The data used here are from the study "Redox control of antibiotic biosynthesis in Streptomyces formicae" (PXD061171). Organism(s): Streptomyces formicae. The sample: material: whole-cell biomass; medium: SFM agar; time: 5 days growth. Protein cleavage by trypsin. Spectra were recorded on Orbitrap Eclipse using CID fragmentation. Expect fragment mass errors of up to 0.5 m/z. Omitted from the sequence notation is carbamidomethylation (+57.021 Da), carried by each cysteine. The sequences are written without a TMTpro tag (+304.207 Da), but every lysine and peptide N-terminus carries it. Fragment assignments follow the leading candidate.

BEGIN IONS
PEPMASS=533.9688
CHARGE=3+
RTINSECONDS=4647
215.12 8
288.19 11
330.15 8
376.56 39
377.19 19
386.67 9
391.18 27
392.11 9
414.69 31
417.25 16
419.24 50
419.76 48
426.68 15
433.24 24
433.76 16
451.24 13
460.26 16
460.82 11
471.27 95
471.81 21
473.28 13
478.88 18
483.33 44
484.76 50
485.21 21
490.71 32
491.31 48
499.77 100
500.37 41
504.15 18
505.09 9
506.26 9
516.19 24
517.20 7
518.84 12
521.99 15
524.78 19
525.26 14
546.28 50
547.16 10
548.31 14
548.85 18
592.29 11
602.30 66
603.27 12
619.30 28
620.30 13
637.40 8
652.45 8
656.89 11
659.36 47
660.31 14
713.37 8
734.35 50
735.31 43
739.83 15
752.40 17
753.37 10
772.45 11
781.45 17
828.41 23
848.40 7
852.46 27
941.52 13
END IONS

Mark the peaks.
288.19 y2 +LR, 417.25 y3 +E, 546.28 y4 +E, 659.36 y5 +I, 330.15 y5++, 772.45 y6 +L, 386.67 y6++, 451.24 y7++ +E, 499.77 y8++ +P, 473.28 b2 +AP, 602.30 b3 +E, 828.41 b5 +PE, 414.69 b5++, 941.52 b6 +L, 471.27 b6++, 592.29 b8++ +IE, 656.89 b9++ +E, 713.37 b10++ +L, 518.84 b7-H2O++, 547.16 y4 iso1, 603.27 b3 iso1, 660.31 y5 iso1

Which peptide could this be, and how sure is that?
APEPELIEELR (confidence 99%)

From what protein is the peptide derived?
CobN component of cobalt chelatase involved in B12 biosynthesis (KY5_6081c, A0A291QHA5), residues 259 to 269.

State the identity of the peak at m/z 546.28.
Peak m/z 546.28 -> y4: the last 4 residues (EELR), charge 1+.

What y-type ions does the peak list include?
y2, y3, y4, y5, y6, y7 and y8.